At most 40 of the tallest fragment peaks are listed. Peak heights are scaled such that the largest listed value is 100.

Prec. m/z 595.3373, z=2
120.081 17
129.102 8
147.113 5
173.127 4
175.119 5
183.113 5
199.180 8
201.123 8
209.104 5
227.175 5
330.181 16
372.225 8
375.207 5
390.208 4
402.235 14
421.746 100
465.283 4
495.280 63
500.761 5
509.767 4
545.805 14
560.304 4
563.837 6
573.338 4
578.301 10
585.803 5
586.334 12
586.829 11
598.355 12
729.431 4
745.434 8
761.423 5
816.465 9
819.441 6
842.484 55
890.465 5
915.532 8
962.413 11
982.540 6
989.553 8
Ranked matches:
1. VTFPGGLKGSAR, very strong, 99%
Chemical formula: C53H88N16O15
Calculated monoisotopic mass: 1188.6615 Da
Error: -1.2 ppm
Backbone bonds with an ion: 6 of 11
Neutral mass: 1188.660 Da
Residues the ladder does not order: G5-K8, G9-A11
Peak identities:
120.081: Imm-F
173.127: a2
175.119: y1
183.113: b2-H2O
201.123: b2
330.181: b3-H2O
390.208: y4
421.746: y9²⁺
495.280: y10²⁺
545.805: y11²⁺
586.334: prec-H2O²⁺
586.829: prec-NH3²⁺
745.434: y8
842.484: y9
989.553: y10

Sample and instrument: Experimental condition: run type: standard. Fragmentation was carried out by HCD. Sample: chemically synthesised peptides.